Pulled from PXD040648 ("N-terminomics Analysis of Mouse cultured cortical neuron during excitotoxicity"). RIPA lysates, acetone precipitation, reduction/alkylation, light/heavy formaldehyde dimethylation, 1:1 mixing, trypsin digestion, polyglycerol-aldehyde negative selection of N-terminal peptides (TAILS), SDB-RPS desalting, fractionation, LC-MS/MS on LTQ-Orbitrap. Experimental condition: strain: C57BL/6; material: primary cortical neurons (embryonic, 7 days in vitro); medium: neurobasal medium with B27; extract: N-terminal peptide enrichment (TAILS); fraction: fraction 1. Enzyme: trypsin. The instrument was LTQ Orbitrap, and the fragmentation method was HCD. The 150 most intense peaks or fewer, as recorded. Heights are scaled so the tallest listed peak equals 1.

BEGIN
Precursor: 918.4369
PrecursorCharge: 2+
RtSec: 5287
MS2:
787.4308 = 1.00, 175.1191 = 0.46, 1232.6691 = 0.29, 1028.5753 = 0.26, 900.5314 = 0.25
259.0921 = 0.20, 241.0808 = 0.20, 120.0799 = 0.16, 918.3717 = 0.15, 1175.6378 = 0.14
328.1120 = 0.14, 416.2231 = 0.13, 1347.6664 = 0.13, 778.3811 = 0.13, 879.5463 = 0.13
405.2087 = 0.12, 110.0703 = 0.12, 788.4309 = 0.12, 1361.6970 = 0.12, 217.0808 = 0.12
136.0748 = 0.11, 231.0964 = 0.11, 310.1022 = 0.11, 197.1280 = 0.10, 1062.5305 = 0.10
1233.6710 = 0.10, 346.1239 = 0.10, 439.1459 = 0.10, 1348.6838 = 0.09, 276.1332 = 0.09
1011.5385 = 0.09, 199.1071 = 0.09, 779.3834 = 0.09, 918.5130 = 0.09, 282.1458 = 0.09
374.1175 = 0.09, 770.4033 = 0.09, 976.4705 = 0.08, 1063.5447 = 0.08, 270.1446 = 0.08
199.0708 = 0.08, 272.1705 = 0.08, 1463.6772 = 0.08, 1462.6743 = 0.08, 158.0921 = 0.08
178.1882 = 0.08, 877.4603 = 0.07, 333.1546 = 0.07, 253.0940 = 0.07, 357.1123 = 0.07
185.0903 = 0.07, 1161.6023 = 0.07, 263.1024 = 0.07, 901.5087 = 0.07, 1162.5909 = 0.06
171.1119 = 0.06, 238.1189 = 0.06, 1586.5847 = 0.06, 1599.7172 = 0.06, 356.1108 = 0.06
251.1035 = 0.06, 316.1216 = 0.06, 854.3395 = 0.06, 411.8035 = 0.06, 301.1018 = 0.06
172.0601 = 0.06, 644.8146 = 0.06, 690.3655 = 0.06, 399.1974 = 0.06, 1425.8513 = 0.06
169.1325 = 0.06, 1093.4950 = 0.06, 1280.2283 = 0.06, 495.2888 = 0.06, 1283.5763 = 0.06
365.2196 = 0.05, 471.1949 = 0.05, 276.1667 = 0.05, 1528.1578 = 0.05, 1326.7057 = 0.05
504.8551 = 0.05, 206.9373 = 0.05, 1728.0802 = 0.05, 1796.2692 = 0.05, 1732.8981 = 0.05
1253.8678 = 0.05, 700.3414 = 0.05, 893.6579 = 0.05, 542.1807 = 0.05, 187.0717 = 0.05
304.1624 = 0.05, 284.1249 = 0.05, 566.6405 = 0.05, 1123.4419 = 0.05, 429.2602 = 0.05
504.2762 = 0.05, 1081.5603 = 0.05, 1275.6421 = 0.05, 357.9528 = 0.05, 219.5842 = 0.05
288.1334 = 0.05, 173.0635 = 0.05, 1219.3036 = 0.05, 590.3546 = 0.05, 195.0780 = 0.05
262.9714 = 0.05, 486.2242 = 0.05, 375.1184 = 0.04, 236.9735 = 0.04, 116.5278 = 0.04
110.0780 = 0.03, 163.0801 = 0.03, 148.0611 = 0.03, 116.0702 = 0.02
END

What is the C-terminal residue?
Arginine, i.e. R.

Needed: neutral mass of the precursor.
Neutral mass = 2 × (m/z − 1.00728) = 1834.859 Da.

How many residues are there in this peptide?
The peptide is 16 residues long.

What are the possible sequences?
EESEEGFQIPATITER 99%

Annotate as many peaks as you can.
120.0799 (immonium F) | 158.0921 (y1-NH3) | 175.1191 (y1) | 187.0717 (int(EG)) | 199.0708 (int(ES-H2O)) | 217.0808 (int(ES)) | 231.0964 (a2) | 241.0808 (b2-H2O) | 259.0921 (b2) | 270.1446 (int(PAT)) | 276.1332 (int(FQ)) | 304.1624 (y2) | 328.1120 (b3-H2O) | 333.1546 (int(GFQ)) | 346.1239 (b3) | 405.2087 (y3) | 690.3655 (y6) | 770.4033 (y7-NH3) | 787.4308 (y7) | 788.4309 (y7 iso1) | 1011.5385 (y9-NH3) | 1028.5753 (y9) | 1175.6378 (y10) | 1232.6691 (y11) | 1233.6710 (y11 iso1) | 1361.6970 (y12)

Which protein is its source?
Serine/threonine-protein kinase DCLK1 (Dclk1, Q9JLM8), residues 390 to 405.

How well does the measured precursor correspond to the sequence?
Calculation gives m/z 918.4365, hence an error of +0.4 ppm.